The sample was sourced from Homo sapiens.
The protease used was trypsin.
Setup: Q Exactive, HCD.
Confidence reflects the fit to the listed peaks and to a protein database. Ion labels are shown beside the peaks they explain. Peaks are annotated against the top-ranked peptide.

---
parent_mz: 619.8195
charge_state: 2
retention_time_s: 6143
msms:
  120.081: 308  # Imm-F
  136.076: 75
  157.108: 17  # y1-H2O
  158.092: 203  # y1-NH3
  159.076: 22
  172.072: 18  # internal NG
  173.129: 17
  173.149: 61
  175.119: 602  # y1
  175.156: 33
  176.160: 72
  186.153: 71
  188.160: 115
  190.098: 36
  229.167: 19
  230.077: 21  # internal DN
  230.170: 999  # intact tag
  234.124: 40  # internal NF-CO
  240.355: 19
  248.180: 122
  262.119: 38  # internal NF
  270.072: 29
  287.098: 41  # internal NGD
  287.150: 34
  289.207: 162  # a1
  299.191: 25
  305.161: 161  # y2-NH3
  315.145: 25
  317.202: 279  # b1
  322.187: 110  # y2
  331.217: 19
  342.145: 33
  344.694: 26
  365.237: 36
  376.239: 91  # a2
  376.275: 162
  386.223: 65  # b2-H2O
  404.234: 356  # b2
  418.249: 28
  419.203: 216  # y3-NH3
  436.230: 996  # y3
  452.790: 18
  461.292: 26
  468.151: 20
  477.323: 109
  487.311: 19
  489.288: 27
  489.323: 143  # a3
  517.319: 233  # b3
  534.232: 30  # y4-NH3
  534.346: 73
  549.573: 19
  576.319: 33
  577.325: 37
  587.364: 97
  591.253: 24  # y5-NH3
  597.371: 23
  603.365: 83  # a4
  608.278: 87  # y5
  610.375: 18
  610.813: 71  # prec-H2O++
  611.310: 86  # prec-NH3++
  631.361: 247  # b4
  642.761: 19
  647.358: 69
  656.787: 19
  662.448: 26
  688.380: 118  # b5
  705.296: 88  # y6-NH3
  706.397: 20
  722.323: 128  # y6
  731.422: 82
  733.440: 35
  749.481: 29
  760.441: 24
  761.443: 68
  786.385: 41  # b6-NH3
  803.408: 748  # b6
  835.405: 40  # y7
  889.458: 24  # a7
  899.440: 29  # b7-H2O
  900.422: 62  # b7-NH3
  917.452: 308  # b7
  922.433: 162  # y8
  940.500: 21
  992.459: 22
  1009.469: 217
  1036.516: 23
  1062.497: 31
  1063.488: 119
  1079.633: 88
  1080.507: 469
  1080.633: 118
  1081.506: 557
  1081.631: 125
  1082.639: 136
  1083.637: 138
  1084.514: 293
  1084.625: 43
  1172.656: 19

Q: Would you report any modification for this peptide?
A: Yes, modified as follows: a TMT 6/10/11-plex tag on the N-terminus.

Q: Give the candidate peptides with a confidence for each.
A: (tmt)-SSLNGDNFR
Conf.: 0.99
Likely co-fragmented peptide: (tmt)-STASALTK(tmt) [z=2] - y1 376.275, b2 418.249, y2 477.323, b3 489.288, b4 576.319, b5 647.358, b6 760.441